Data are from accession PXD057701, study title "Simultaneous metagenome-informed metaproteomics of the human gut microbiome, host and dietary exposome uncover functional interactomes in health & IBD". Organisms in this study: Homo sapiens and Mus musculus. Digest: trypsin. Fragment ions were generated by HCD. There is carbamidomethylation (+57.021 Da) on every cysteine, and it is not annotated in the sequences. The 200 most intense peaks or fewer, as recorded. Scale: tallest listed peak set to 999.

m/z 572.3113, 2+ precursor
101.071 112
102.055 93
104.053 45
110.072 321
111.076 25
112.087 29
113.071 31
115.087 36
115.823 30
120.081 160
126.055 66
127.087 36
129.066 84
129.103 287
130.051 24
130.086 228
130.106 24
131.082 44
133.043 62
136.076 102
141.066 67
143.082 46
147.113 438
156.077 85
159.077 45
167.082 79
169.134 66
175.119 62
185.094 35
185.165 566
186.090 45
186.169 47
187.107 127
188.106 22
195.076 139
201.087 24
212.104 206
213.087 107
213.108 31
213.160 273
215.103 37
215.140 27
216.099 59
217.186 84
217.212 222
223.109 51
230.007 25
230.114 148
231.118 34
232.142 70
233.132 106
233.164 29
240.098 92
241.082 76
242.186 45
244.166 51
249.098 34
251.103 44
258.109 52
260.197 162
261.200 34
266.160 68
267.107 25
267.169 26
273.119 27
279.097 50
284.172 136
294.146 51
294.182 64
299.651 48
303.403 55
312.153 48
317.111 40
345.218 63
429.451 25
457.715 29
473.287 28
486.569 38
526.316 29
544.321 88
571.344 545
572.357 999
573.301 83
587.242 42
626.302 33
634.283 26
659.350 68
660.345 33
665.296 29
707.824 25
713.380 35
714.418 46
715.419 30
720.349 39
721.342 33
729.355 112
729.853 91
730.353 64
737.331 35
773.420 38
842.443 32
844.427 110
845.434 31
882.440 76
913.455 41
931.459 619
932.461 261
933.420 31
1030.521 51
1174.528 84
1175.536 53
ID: IVSGQDAQLGR
Confidence: 0.99
Also possible: none close
Mods: none
Formula: C47H82N16O17
Theoretical neutral mass: 1142.6044 Da
Matched intensity: 24%
Bond coverage: 8 of 10
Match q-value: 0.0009
Protein's organism: Mus musculus
Interpreted peaks: y1 175.12; y2 232.14; y4 473.29; y5 544.32; y6 659.35; y8 844.43; y9 931.46; y10 1030.52; b2 213.16; y9-H2O 913.46; y9-NH3^2 457.72; a2 185.17; int. SGQ 273.12; imm Q 101.07; imm R-NH3 112.09; a2+i 186.17; y8+i 845.43; y9+i 932.46